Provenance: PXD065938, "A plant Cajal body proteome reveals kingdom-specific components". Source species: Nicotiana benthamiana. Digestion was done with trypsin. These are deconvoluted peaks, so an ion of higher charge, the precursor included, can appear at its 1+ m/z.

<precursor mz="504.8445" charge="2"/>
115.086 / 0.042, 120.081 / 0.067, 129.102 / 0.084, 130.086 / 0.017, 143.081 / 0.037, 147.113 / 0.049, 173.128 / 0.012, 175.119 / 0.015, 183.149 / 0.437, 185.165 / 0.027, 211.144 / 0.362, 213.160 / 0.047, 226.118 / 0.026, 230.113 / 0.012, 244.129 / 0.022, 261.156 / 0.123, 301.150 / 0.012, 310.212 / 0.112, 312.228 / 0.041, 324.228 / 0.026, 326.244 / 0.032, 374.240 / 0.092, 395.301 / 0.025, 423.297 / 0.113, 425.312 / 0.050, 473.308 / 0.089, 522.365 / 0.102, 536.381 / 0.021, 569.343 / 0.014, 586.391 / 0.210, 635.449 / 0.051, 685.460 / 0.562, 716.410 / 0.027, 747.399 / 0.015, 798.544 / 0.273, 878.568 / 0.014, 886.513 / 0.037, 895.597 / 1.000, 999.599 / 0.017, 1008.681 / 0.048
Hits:
* IPIVLVINK | 99%
Mods: none
Formula: C49H89N11O11
Precursor mass error: +0.1 ppm
Bonds covered: 8 of 8
Neutral mass: 1007.674 Da
Order taken from the database: none
Interpreted peaks:
895.60 → y8
685.46 → y6
183.15 → a2
211.14 → b2
798.54 → y7
586.39 → y5
261.16 → y2
423.30 → b4
310.21 → internal-PIV
522.37 → internal-PIVLV
374.24 → y3
473.31 → y4
129.10 → y1-18
635.45 → b6
425.31 → internal-IVLV
147.11 → y1
1008.68 → p
213.16 → internal-IV
312.23 → internal-VLV
326.24 → internal-IVL
185.17 → internal-IV-28
324.23 → b3
395.30 → a4
244.13 → y2-17
536.38 → b5
130.09 → y1-17
878.57 → y8-17